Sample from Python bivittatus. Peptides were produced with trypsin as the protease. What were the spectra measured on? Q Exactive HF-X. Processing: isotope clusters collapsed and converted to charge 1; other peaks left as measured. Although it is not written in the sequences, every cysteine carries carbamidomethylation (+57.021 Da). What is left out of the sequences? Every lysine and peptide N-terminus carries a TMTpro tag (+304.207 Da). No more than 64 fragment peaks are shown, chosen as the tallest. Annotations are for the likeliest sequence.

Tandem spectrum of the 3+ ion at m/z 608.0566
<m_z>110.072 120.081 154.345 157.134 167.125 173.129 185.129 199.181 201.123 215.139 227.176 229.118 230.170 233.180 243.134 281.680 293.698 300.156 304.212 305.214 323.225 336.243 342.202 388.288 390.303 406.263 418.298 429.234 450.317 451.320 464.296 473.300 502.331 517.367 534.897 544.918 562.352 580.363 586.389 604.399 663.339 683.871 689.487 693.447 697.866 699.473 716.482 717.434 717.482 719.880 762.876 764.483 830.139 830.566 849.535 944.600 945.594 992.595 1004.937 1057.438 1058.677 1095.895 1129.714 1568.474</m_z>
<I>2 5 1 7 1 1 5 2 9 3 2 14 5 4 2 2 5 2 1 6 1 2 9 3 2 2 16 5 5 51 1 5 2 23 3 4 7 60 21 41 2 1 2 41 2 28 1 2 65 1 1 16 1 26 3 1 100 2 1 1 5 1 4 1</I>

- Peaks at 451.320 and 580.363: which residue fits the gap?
  Peak-to-peak difference 129.043; matches glutamate (E), residue mass 129.043.

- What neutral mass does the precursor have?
  M = (m/z − 1.00728) × 3 = 1821.148 Da.

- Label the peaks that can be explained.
  945.594 -> b6 | 717.482 -> b4 | 580.363 -> y2 | 451.320 -> y1 | 604.399 -> b3 | 693.447 -> y3 | 699.473 -> b4-H2O | 830.566 -> b5 | 517.367 -> b2 | 586.389 -> b3-H2O | 764.483 -> y4 | 418.298 -> b1 | 229.118 -> int LD | 342.202 -> int LLD | 201.123 -> int SL | 157.134 -> int LA-CO | 562.352 -> y2-H2O | 305.214 -> cleaved tag | 185.129 -> int LA | 429.234 -> int SLLD | 1058.677 -> b7 | 1129.714 -> b8 | 215.139 -> int LE-CO | 281.680 -> y2-H2O 2+ | 390.303 -> a1 | 243.134 -> int LE | 227.176 -> int LL | 199.181 -> int LL-CO | 300.156 -> int DLA | 689.487 -> a4 | 992.595 -> y6 | 173.129 -> int SL-CO

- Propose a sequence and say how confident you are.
  LVSLLDLALEK
Confidence: secure

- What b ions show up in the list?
  b1, b2, b3, b4, b5, b6, b7 and b8.

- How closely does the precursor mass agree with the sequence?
  The mass error is +0.4 ppm, as the calculated m/z is 608.0564.